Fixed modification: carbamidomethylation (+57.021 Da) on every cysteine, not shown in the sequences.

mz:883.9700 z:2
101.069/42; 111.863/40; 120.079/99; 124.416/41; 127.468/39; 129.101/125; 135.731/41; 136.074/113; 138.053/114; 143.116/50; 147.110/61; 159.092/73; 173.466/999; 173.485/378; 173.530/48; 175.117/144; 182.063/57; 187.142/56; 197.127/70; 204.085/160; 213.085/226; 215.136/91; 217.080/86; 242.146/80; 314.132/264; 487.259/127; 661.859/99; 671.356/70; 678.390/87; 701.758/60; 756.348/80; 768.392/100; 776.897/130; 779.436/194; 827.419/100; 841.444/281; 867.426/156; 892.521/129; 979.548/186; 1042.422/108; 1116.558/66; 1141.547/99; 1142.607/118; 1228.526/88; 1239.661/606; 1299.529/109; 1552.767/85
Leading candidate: LTPDTPYSITVAAVYR
Confidence in the match: 0.99
Competing matches: none
Modifications: none; Chemical formula: C81H127N19O25; Calculated monoisotopic mass: 1765.9251 Da; Cleavages seen: 9 of 15; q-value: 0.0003; Order not fixed by the main ion series: P3-T5, V11-Y15
Peak annotations:
1239.661: y11
314.132: int(TPD)
779.436: y7
979.548: y9
175.117: y1
776.897: y14++
892.521: y8
1142.607: y10
136.074: immonium Y
827.419: y15++
768.392: y14-NH3++
661.859: y12-H2O++
215.136: b2
678.390: y6
1552.767: y14
242.146: int(VAA)
197.127: b2-H2O
187.142: a2

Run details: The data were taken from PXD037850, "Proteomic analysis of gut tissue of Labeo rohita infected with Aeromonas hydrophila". The sample material stems from Labeo rohita. Conditions of this sample: material: intestine tissue; treatment: vehicle (PBS injection); time: 48 hours post infection. Proteolytic enzyme: trypsin. Acquisition: HCD on Orbitrap Fusion.